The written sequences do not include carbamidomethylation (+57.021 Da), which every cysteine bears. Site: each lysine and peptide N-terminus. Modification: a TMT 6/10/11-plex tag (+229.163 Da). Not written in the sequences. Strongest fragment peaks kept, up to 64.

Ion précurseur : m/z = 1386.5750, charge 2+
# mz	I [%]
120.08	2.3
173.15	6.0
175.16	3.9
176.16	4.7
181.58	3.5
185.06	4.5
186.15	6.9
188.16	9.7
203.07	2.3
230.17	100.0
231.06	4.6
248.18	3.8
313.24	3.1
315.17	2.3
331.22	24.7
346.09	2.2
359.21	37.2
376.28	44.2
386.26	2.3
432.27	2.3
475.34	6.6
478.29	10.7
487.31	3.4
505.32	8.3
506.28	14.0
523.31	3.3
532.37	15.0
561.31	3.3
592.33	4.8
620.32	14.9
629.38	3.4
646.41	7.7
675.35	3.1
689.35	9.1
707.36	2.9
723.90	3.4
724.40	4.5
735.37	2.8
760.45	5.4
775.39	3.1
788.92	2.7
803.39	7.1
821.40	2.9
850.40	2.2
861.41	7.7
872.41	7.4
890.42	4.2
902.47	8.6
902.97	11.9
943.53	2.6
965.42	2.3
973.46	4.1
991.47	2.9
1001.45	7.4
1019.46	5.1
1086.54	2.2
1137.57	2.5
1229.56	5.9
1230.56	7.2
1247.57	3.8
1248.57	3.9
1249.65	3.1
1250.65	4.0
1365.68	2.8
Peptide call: unassigned
Neutral mass: 2771.135 Da

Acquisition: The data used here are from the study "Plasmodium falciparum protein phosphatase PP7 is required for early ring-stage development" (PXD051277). Sample species: Plasmodium falciparum 3D7. Sample conditions: strain: 3D7 DiCre PP7-HA:loxP; material: schizonts (saponin-lysed parasite pellet); medium: RPMI 1640 with Albumax II in human erythrocytes; extract: SMOAC phosphopeptide enrichment, basic reversed-phase fractionation; tmt channels: vehicle (DMSO) vs rapamycin-induced PP7 disruption, 5 each; fraction: fraction 4. The peptides result from digestion with trypsin. The spectra come from Orbitrap Eclipse, and fragmentation was by HCD.